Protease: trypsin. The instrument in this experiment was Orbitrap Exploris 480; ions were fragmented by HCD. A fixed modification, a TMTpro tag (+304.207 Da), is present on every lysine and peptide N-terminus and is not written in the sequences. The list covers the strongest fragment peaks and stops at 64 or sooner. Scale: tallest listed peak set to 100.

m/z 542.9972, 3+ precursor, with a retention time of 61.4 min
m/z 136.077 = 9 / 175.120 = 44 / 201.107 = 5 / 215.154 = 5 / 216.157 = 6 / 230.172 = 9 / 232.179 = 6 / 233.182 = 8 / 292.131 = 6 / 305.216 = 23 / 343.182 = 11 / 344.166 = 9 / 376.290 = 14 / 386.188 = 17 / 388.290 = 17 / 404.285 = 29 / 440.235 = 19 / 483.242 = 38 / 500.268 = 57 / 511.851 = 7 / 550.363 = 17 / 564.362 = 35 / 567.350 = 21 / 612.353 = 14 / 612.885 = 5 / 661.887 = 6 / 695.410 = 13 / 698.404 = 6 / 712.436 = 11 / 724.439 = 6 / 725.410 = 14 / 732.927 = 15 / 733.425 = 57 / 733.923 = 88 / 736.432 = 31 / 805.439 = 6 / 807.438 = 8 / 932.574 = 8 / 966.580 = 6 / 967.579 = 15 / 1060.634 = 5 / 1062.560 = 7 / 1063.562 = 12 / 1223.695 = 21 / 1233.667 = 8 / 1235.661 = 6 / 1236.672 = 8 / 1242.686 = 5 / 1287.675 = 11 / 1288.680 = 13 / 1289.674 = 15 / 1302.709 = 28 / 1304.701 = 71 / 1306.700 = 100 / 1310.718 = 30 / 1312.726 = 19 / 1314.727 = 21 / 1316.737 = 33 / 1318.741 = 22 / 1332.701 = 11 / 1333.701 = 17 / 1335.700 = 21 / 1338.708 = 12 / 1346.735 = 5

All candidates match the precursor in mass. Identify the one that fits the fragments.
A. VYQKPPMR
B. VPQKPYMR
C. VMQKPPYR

A: VYQKPPMR. Matching the b and y ions to the spectrum gives 11 for A, 4 for B and 4 for C.

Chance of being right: 99%
Ions assigned:
136.077: Y immonium
175.120: y1+
305.216: whole tag
376.290: a1+
386.188: y3-NH3+
404.285: b1+
483.242: y4-NH3+
500.268: y4+
564.362: b4++
567.350: b2+
612.353: y7++
612.885: b5++
695.410: b3+
724.439: int. YQK
932.574: y5+
1060.634: y6+
1223.695: y7+